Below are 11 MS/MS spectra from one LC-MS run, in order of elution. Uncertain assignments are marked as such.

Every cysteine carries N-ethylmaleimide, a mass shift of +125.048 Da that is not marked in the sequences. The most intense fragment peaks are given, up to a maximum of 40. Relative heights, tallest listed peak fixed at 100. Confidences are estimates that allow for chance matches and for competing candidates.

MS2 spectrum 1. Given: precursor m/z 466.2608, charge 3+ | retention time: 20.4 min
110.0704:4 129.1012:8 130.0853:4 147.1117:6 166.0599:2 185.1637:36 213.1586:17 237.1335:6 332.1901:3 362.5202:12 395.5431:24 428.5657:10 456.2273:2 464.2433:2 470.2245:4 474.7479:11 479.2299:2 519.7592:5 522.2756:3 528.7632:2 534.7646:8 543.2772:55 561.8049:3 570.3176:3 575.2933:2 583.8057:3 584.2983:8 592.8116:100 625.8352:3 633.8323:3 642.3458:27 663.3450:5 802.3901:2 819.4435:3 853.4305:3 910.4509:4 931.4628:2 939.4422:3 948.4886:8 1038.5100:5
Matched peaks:
147.1117: y1 +K
332.1901: y3 +GQ
663.3450: y6 +PAY
819.4435: y7 +R
948.4886: y8 +E
474.7479: y8^2
543.2772: y9^2 +H
362.5202: y9^3
592.8116: y10^2 +V
395.5431: y10^3
642.3458: y11^2 +V
428.5657: y11^3
213.1586: b2 +LV
561.8049: b10^2
625.8352: b11^2 +Q
129.1012: y1-H2O
130.0853: y1-NH3
931.4628: y8-NH3
534.7646: y9-NH3^2
583.8057: y10-H2O^2
584.2983: y10-NH3^2
633.8323: y11-NH3^2
185.1637: a2
237.1335: internal-VH
522.2756: internal-VHER
110.0704: Imm-H
Shortlist:
* LVVHERPAYGQK	99%
Molecular formula: C63H101N19O17 | Calculated monoisotopic mass: 1395.7623 Da | Share of listed intensity explained: 90% | Residues whose order the peaks leave open: P7-Y9

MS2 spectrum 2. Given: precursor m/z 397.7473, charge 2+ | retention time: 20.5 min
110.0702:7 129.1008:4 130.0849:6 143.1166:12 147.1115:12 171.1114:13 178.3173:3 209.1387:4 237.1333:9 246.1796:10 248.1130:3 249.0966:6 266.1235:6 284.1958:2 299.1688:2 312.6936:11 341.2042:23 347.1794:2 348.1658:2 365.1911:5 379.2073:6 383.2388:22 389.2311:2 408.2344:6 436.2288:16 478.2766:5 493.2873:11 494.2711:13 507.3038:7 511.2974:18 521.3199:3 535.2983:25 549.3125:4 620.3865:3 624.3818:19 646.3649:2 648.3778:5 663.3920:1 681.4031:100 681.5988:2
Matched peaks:
147.1115: y1 +K
246.1796: y2 +V
383.2388: y3 +H
511.2974: y4 +Q
624.3818: y5 +I
312.6936: y5^2
681.4031: y6 +G
341.2042: y6^2
171.1114: b2 +LG
284.1958: b3 +I
549.3125: b5 +QH
648.3778: b6 +V
129.1008: y1-H2O
130.0849: y1-NH3
493.2873: y4-H2O
494.2711: y4-NH3
143.1166: a2
521.3199: a5
620.3865: a6
389.2311: parent-NH3^2
209.1387: internal-HV-CO
237.1333: internal-HV
266.1235: internal-QH
299.1688: internal-GIQ
365.1911: internal-QHV
379.2073: internal-IQH
436.2288: internal-GIQH
478.2766: internal-IQHV
110.0702: Imm-H
Shortlist:
* LGIQHVK	98%
Molecular formula: C36H63N11O9 | Calculated monoisotopic mass: 793.4810 Da | Share of listed intensity explained: 86% | Residues whose order the peaks leave open: none

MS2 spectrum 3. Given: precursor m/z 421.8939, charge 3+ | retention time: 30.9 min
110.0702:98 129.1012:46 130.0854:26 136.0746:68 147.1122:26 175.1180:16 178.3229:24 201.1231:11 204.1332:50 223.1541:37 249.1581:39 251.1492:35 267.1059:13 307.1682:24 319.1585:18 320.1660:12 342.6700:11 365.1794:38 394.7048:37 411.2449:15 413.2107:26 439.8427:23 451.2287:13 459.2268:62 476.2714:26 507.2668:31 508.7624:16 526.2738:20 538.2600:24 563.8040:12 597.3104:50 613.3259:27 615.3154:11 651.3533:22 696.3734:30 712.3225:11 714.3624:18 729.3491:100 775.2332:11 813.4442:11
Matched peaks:
147.1122: y1 +K
476.2714: y4 +EVT
613.3259: y5 +H
307.1682: y5^2
813.4442: y7 +SL
507.2668: y9^2 +AE
563.8040: y10^2 +L
251.1492: b2 +HL
451.2287: b4 +AE
538.2600: b5 +S
394.7048: b7^2 +LH
459.2268: b8^2 +E
508.7624: b9^2 +V
129.1012: y1-H2O
130.0854: y1-NH3
223.1541: a2
201.1231: internal-SL
267.1059: internal-HE
110.0702: Imm-H
Shortlist:
* HLAESLHEVTK	99%
Molecular formula: C55H90N16O18 | Calculated monoisotopic mass: 1262.6619 Da | Share of listed intensity explained: 48% | Residues whose order the peaks leave open: A3-E4

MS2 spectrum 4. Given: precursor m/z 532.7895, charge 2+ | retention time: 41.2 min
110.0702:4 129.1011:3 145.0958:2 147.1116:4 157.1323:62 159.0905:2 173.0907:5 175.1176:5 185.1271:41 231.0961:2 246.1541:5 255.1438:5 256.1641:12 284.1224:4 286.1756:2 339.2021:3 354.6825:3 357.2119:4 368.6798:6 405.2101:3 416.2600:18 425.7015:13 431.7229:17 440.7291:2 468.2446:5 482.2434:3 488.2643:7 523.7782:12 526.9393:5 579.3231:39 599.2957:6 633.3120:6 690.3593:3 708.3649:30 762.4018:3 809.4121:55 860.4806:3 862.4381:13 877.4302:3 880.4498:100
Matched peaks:
175.1176: y1 +R
809.4121: y7
405.2101: y7^2
880.4498: y8 +A
440.7291: y8^2
185.1271: b2 +AI
256.1641: b3 +A
862.4381: y8-H2O
431.7229: y8-H2O^2
488.2643: y9-H2O^2
157.1323: a2
523.7782: parent-H2O^2
Shortlist:
* AIAAYESALR	70%

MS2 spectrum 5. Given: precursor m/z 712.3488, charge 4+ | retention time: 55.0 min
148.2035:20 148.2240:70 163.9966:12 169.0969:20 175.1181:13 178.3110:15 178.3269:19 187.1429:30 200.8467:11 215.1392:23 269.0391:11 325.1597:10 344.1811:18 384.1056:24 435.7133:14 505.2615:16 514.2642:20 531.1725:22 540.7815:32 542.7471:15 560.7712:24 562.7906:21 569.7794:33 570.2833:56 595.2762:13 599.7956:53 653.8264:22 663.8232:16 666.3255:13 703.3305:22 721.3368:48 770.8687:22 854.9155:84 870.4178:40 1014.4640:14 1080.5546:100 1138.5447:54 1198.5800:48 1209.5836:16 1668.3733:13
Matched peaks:
1198.5800: y12
599.7956: y12^2
663.8232: y14^2 +GA
721.3368: y15^2 +D
770.8687: y16^2 +V
854.9155: y18^2 +PA
570.2833: y18^3
666.3255: b4
1138.5447: b9
569.7794: b9^2
653.8264: b11^2 +PA
542.7471: y11-NH3^2
560.7712: b9-H2O^2
169.0969: internal-PA
Shortlist:
* RHWWTVGSQPAVDGAPSADSVHGFGPK	60%

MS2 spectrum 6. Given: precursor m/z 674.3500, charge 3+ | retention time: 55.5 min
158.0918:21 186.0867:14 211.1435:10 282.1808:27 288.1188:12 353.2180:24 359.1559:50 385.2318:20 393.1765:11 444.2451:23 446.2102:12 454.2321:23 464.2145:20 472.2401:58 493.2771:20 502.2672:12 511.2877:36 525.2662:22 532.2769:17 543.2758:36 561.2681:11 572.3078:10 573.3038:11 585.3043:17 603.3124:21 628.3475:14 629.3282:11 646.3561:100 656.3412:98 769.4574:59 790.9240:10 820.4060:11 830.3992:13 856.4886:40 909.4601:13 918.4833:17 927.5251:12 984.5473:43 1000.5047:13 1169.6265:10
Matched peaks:
769.4574: y7
385.2318: y7^2
856.4886: y8 +S
927.5251: y9 +A
984.5473: y10 +G
1169.6265: y13 +GGA
790.9240: y18^2
918.4833: y21^2 +PSA
186.0867: b2 +NA
158.0918: a2
Shortlist:
* NAPSAPAAATGGAGASPELAALR	90%
Molecular formula: C85H141N27O30 | Calculated monoisotopic mass: 2020.0338 Da | Share of listed intensity explained: 25% | Organism: Rhodotorula toruloides | Residues whose order the peaks leave open: N1-A2, P3-A5, P6-T10, G11-A13, P17-R23

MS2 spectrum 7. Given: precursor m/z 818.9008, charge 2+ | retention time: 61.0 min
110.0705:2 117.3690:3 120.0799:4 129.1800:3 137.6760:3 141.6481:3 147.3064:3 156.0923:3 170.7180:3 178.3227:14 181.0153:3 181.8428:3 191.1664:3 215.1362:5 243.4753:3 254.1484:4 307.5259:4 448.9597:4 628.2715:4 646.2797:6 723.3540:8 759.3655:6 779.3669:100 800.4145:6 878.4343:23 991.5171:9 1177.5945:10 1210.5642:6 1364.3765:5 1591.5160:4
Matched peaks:
779.3669: y7
878.4343: y8 +V
991.5171: y9 +I
1177.5945: y10 +W
646.2797: b6
759.3655: b7 +I
628.2715: b6-H2O
110.0705: Imm-H
Shortlist:
* ASTAEWIVPPTAEQH	90%
Molecular formula: C73H109N19O24 | Calculated monoisotopic mass: 1635.7893 Da | Share of listed intensity explained: 62% | Organism: Rhodotorula toruloides | Residues whose order the peaks leave open: A1-E5, P9-H15

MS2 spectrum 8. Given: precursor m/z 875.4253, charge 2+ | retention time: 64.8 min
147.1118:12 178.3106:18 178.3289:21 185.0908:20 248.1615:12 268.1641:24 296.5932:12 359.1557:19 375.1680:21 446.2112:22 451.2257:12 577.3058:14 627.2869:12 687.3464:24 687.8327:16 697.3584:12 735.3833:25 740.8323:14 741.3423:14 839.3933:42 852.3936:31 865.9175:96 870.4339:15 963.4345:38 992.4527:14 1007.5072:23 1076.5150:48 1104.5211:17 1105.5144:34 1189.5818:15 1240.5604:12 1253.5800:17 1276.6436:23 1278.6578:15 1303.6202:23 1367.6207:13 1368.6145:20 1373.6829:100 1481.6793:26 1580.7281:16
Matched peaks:
577.3058: y5
735.3833: y7 +GT
963.4345: y8 +C
1076.5150: y9 +L
1189.5818: y10 +I
1276.6436: y11 +S
1373.6829: y12 +P
687.3464: y12^2
359.1557: b4-H2O
Shortlist:
* SSTTPSILCGTPYAAR	90%
Molecular formula: C75H120N20O26S | Calculated monoisotopic mass: 1748.8403 Da | Share of listed intensity explained: 32% | Organism: Rhodotorula toruloides | Residues whose order the peaks leave open: S1-T4, G10-T11, P12-R16

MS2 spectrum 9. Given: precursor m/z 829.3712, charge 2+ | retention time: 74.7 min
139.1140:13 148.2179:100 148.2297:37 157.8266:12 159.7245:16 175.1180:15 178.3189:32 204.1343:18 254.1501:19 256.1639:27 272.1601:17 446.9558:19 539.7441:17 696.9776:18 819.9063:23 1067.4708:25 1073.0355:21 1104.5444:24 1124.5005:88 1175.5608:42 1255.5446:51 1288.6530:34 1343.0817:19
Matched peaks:
204.1343: y2 +GK
1067.4708: y10
1124.5005: y11 +G
1255.5446: y12 +M
272.1601: b3 +ALS
254.1501: b3-H2O
Shortlist:
* ALSMMGGEGFDNLMGK	90%
Molecular formula: C69H112N18O23S3 | Calculated monoisotopic mass: 1656.7310 Da | Share of listed intensity explained: 32% | Organism: Rhodotorula toruloides | Residues whose order the peaks leave open: A1-S3, G7-M14, G15-K16

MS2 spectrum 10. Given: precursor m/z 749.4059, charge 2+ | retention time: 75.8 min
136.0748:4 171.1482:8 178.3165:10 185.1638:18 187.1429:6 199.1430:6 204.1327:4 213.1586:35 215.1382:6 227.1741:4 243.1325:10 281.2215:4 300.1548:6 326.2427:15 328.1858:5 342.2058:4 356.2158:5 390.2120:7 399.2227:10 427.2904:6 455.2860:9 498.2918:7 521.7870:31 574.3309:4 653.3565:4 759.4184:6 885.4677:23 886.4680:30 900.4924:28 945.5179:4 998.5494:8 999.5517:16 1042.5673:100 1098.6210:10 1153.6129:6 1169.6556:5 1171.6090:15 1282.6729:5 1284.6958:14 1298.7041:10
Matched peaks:
900.4924: y8
498.2918: y9-H2O^2
Shortlist:
* GIGAADLPPLSSFPR	60%
Looks chimeric with: VLLEPSVNAAIWGK/2 at m/z 748.93, with y2 204.1327, b2 213.1586, b3 326.2427, y3 390.2120, b4 455.2860, y5 574.3309, y7 759.4184, y9 945.5179, y10 1042.5673, y11 1171.6090, y12 1284.6958

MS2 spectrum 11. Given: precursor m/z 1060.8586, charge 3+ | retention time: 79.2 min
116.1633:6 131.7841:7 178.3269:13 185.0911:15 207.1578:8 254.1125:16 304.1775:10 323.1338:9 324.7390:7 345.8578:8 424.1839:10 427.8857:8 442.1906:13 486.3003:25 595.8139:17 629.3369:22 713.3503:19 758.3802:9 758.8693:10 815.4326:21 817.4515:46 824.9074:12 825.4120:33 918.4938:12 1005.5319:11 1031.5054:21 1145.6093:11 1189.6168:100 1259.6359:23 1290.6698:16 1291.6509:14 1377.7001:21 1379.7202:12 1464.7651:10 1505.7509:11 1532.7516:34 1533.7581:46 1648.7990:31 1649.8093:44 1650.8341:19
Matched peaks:
486.3003: y4
817.4515: y7 +PSF
918.4938: y8 +T
1005.5319: y9 +S
1189.6168: y11 +PS
1290.6698: y12 +T
1377.7001: y13 +S
1648.7990: y16 +PSS
824.9074: y16^2
304.1775: b2 +RF
629.3369: b5 +PLD
815.4326: b7 +SV
1031.5054: b9 +TD
1259.6359: b11 +LD
1532.7516: b14 +TTA
1533.7581: y15-H2O
758.3802: b14-NH3^2
185.0911: internal-PS
1649.8093: y16 iso1
Shortlist:
* RFPLDSVTDLDTTAPSSSTPSSTPSFPLTR	90%
Molecular formula: C138H218N36O50 | Calculated monoisotopic mass: 3179.5623 Da | Share of listed intensity explained: 67% | Organism: Rhodotorula toruloides | Residues whose order the peaks leave open: R1-F2, P3-D5, S6-V7, T8-D9, L10-D11, T12-A14, P15-S17, P20-S21, P24-F26, P27-R30

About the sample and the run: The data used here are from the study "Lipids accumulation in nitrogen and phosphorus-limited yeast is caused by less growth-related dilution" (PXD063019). The study covers Yarrowia lipolytica and Rhodotorula toruloides. Recorded for this sample: strain: IFO0880; material: cells; method: label-free data-dependent acquisition, Orbitrap Fusion Lumos. Proteolysis was carried out with trypsin. Frag. method: HCD.